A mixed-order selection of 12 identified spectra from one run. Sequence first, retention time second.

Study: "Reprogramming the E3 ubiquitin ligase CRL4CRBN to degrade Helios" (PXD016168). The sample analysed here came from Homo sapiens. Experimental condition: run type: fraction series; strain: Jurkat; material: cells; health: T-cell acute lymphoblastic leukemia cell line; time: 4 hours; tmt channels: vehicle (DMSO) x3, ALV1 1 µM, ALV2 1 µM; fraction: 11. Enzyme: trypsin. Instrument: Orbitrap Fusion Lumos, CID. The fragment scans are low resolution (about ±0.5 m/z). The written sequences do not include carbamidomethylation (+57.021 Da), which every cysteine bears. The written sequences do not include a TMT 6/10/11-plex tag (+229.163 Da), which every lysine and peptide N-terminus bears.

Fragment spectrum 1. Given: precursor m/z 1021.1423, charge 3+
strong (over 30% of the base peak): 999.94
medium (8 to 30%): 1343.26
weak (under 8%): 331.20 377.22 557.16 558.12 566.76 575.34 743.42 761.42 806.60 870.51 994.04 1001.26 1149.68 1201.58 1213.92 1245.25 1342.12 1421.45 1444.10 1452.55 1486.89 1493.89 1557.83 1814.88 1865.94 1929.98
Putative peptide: M[Oxidation]PVSPISQGASWAQEDQQDADEDRR
Match confidence: 0.99
Explained peaks:
1343.26,y24^2
566.76,y9^2
1929.98,b16
761.42,y6
743.42,y6-H2O
1245.25,y22^2
575.34,y4
1486.89,b12
870.51,b6
1557.83,b13
1814.88,b15
377.22,b1
tR = 61.7 min

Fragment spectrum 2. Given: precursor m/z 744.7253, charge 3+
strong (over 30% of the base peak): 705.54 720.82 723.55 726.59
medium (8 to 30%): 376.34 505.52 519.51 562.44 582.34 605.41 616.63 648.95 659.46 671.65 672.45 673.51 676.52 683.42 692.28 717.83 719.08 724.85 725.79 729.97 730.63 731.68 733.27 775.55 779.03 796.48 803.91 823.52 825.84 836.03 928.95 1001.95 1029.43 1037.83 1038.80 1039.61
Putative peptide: DRDYM[Oxidation]AEGLIFNWK
Match confidence: 0.98
Explained peaks:
705.54,b10^2
823.52,y4
648.95,b9^2
676.52,y3
376.34,y1
779.03,b11^2
562.44,y2
928.95,b13^2
836.03,b12^2
659.46,y3-NH3
tR = 154.8 min

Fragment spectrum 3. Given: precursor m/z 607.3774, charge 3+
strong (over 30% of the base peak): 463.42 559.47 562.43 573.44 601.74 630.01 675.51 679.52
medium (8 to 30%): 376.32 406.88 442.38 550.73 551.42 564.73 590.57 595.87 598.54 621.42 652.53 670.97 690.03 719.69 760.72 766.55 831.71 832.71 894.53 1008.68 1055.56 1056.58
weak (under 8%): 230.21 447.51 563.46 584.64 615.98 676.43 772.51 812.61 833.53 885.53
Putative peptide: LVPLNQNHLVSK
Match confidence: 0.99
Explained peaks:
562.43,y3
573.44,b8^2
601.74,precursor-H2O^3
463.42,y2
630.01,b9^2
679.52,b10^2
675.51,y4
1008.68,b7
442.38,b2
690.03,y10^2
376.32,y1
652.53,b4
894.53,b6
766.55,b5
406.88,y5^2
812.61,y5
676.43,y4 iso1
563.46,y3 iso1
tR = 83.5 min

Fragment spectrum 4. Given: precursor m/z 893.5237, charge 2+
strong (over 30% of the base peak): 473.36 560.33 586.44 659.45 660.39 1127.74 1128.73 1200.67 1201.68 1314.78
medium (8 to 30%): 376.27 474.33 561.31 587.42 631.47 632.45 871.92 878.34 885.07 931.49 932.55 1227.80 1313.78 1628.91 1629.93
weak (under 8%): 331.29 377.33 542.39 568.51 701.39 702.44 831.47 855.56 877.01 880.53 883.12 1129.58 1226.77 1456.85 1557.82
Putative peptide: TTQVPVTEDLPK
Match confidence: 0.99
Explained peaks:
659.45,b4
586.44,y3
1127.74,y8
1200.67,b9
560.33,b3
473.36,y2
587.42,y3 iso1
561.31,b3 iso1
376.27,y1
631.47,a4
1313.78,b10
931.49,y6
701.39,y4
331.29,b1
568.51,y3-H2O
855.56,b6
377.33,y1 iso1
542.39,b3-H2O
1226.77,y9
tR = 83.6 min

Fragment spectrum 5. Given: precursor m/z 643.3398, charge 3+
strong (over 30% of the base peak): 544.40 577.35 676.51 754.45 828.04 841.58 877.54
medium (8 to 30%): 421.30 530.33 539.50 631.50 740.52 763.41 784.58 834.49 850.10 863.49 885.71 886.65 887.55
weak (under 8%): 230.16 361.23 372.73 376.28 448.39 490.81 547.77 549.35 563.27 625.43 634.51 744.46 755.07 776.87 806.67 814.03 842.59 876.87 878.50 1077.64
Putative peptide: MSEWAPRPPPEFVR
Match confidence: 0.99
Explained peaks:
676.51,y11^2
754.45,b11^2
841.58,y7
577.35,b3
544.40,b7^2
828.04,b12^2
877.54,b13^2
421.30,y3
834.49,b5
763.41,b4
784.58,y13^2
549.35,a3
547.77,y9^2
1077.64,y9-NH3
842.59,y7 iso1
372.73,y6^2
448.39,b2
744.46,y6
361.23,b1
tR = 109.3 min

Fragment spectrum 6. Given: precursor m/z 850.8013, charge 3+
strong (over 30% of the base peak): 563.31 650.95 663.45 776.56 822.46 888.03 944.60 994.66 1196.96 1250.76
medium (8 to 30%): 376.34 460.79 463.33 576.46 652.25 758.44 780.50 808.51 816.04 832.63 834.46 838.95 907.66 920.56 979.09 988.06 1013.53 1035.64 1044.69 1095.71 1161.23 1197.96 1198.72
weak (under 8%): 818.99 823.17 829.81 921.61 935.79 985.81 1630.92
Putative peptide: MSDKPPADTNQMLSLSK
Match confidence: 0.99
Explained peaks:
650.95,b8^2
994.66,y14^2
563.31,b3
944.60,b13^2
663.45,y4
888.03,b12^2
822.46,b11^2
1250.76,y9
776.56,y5
1035.64,y7
463.33,y2
988.06,b14^2
907.66,y6
758.44,b10^2 or y12-H2O^2
979.09,b14-H2O^2
376.34,y1
920.56,b4
576.46,y3
816.04,y13^2
460.79,b4^2
1095.71,y16^2
1044.69,b15^2
1630.92,y13
985.81,y14-H2O^2
921.61,b4 iso1
935.79,b13-H2O^2
tR = 101.8 min

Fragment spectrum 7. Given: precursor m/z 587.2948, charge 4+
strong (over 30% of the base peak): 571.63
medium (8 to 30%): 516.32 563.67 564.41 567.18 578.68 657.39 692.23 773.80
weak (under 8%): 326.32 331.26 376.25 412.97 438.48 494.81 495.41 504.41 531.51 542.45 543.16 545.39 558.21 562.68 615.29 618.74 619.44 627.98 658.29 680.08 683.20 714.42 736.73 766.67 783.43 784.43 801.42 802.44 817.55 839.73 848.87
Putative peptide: TPNDGSYEQHISHM[Oxidation]QK
Match confidence: 0.99
Explained peaks:
564.41,y12^3
692.23,y9^2
773.80,y10^2
657.39,b4
516.32,y10^3
801.42,b6
376.25,y1
504.41,y2
658.29,b4 iso1
783.43,b6-H2O
714.42,b5
802.44,b6 iso1
331.26,b1
542.45,b3
tR = 19.1 min

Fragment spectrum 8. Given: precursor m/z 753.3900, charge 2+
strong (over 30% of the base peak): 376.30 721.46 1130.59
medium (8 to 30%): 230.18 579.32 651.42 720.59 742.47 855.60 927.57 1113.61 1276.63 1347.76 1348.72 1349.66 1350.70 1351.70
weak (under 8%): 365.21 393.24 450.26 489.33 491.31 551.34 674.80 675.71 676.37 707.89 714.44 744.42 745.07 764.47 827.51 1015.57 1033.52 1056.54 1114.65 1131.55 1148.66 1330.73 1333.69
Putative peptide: YGEYICDK
Match confidence: 0.99
Explained peaks:
1130.59,b7
376.30,y1
579.32,b3
927.57,y5
1113.61,y7
651.42,y3
855.60,b5
742.47,b4
764.47,y4
393.24,b1
744.42,precursor-H2O^2
1015.57,b6
551.34,a3
365.21,a1
1131.55,b7 iso1
491.31,y2
1056.54,y6
827.51,a5
450.26,b2
714.44,a4
1114.65,y7 iso1
tR = 58.1 min

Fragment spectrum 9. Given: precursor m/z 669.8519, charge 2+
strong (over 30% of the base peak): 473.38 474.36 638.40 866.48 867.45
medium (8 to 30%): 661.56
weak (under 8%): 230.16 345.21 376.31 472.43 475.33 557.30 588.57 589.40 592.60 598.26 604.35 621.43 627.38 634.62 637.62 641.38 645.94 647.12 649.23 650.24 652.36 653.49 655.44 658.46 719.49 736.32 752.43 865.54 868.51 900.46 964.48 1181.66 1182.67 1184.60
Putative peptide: DENYDPK
Match confidence: 0.99
Explained peaks:
473.38,y2
866.48,b5
345.21,b1
865.54,y5
tR = 24.6 min

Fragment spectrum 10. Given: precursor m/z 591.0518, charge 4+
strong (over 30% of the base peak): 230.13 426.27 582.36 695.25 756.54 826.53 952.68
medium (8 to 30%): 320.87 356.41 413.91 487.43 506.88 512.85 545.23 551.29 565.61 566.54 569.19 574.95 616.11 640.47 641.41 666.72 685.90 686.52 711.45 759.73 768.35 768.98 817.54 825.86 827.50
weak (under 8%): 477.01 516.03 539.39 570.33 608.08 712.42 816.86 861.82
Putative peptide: LPEAADFGTTSSLHFVHM[Oxidation]R
Match confidence: 0.99
Explained peaks:
695.25,y12^2
826.53,b6
230.13,y3^2
640.47,b4
666.72,y11^2
616.11,y10^2
827.50,b6 iso1
356.41,b5^2
551.29,y14^3 or b3-H2O
574.95,y15^3
641.41,b4 iso1
825.86,y14^2
320.87,b4^2
565.61,y9^2
711.45,b5
768.35,y13^2
685.90,y12-H2O^2
487.43,b7^2
516.03,b8^2
861.82,y15^2
712.42,b5 iso1
816.86,y14-H2O^2
608.08,b10-H2O^2
tR = 102.3 min

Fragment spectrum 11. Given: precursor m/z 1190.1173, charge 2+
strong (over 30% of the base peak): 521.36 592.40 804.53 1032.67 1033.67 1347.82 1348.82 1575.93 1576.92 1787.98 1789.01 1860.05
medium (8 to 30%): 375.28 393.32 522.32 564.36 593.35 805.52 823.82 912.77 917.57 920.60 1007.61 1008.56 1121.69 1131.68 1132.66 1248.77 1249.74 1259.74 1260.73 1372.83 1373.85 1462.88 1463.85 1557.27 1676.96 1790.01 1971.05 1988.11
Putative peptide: YQAPDIDVQLSSELTDSLR
Match confidence: 0.99
Explained peaks:
1789.01,b14
1032.67,b7
804.53,b5
1347.82,y12
1033.67,b7 iso1
521.36,b2
592.40,b3
1575.93,y14
1787.98,y16
805.52,b5 iso1
1790.01,b14 iso1
375.28,y3
1462.88,y13
564.36,a3
593.35,b3 iso1
1007.61,y9
917.57,b6
1988.11,b16-NH3
522.32,b2 iso1
393.32,b1
1259.74,b9
1131.68,b8
1248.77,y11
1372.83,b10
920.60,y8
tR = 187.5 min

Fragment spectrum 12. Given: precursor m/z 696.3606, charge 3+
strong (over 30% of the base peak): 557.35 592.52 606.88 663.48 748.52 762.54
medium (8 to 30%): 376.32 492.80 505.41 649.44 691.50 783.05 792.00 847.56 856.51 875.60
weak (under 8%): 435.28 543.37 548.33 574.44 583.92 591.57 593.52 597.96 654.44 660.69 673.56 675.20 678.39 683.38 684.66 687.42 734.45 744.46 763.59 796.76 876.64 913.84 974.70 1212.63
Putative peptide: NSDHGEDEVIAVSEK
Match confidence: 0.99
Explained peaks:
606.88,b9^2
663.48,b10^2
592.52,y3
748.52,b12^2
557.35,b8^2
762.54,y5
505.41,y2
792.00,b13^2
875.60,y6
376.32,y1
847.56,b14-H2O^2
856.51,b14^2
492.80,b7^2
783.05,b13-H2O^2
691.50,y4
597.96,b9-H2O^2
673.56,y4-H2O
574.44,y3-H2O
593.52,y3 iso1
654.44,b10-H2O^2
543.37,y8-H2O^2
548.33,b8-H2O^2
435.28,b6^2
744.46,y5-H2O
974.70,y7
763.59,y5 iso1
876.64,y6 iso1
1212.63,b9
683.38,b4
tR = 41.4 min